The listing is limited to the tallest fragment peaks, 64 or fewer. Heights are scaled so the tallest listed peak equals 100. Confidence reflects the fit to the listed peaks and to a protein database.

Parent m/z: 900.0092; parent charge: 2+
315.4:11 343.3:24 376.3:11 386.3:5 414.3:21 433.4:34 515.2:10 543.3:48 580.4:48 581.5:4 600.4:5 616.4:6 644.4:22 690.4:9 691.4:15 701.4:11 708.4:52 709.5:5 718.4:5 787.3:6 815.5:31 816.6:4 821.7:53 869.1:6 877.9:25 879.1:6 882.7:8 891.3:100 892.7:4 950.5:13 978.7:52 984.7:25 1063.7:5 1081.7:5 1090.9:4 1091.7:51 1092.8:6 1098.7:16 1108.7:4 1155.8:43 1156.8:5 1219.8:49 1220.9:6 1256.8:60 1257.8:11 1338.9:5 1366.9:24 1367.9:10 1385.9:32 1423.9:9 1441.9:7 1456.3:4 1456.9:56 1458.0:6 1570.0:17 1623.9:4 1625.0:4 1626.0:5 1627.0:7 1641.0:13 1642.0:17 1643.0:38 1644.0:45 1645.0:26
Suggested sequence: (+229.16)-LAETGNYIQFGK(+229.16)
Match confidence: 99%
Modifications: a TMT 6/10/11-plex tag on the N-terminus and a TMT 6/10/11-plex tag on K12; Molecular formula: C77[13C]8H133N17[15N]2O23; Share of listed intensity explained: 80%; Cleavages seen: 11 of 11; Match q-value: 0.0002; Order not fixed by the main ion series: none
Ion assignments: 376.3: y1+ | 433.4: y2+ | 580.4: y3+ | 708.4: y4+ | 821.7: y5+ | 984.7: y6+ | 1098.7: y7+ | 1155.8: y8+ | 1256.8: y9+ | 1385.9: y10+ | 1456.9: y11+ | 343.3: b1+ | 414.3: b2+ | 543.3: b3+ | 644.4: b4+ | 701.4: b5+ | 815.5: b6+ | 978.7: b7+ | 1091.7: b8+ | 1219.8: b9+ | 1366.9: b10+ | 1423.9: b11+ | 690.4: y4-H2O+ | 691.4: y4-NH3+ | 1081.7: y7-NH3+ | 315.4: a1+ | 386.3: a2+ | 515.2: a3+ | 616.4: a4+ | 950.5: a7+ | 1063.7: a8+ | 1338.9: a10+ | 891.3: precursor-H2O++ | 581.5: y3+ M+1 | 709.5: y4+ M+1 | 816.6: b6+ M+1 | 1092.8: b8+ M+1 | 1156.8: y8+ M+1 | 1220.9: b9+ M+1 | 1257.8: y9+ M+1 | 1367.9: b10+ M+1 | 1458.0: y11+ M+1

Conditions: This one is from Paratrimastix pyriformis. The sample: material: cells; tmt channels: differential centrifugation subcellular fractions (LOPIT). Proteins were digested with trypsin. Instrument used: Orbitrap Fusion. Fragmentation used: CID. Fragment tolerance: 0.5 m/z.